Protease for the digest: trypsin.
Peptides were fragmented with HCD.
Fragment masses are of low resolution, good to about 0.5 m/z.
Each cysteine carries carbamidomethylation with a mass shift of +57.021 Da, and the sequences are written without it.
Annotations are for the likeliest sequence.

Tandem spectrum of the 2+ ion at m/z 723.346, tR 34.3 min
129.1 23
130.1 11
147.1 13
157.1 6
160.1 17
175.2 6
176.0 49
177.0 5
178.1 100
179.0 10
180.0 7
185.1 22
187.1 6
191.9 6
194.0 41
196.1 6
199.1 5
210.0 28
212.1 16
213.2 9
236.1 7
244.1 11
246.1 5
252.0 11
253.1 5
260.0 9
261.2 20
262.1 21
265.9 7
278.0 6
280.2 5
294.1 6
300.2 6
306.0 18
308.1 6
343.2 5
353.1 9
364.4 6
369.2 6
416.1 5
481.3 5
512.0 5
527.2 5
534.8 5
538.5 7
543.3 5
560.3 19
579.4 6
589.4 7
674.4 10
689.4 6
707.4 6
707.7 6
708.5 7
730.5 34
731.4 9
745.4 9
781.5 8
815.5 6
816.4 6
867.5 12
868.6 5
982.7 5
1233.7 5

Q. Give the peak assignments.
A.
m/z 129.1: y1-H2O
m/z 185.1: a2
m/z 261.2: y2
m/z 560.3: y5
m/z 147.1: y1
m/z 867.5: y7
m/z 244.1: y2-NH3
m/z 213.2: b2
m/z 353.1: b4-H2O
m/z 707.4: y6
m/z 579.4: b6
m/z 300.2: b3
m/z 689.4: y6-H2O
m/z 543.3: y5-NH3
m/z 343.2: a4
m/z 1233.7: y11

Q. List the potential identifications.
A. VLSAAHCFPSDNK
How sure: 99%

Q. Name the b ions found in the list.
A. b2, b3 and b6.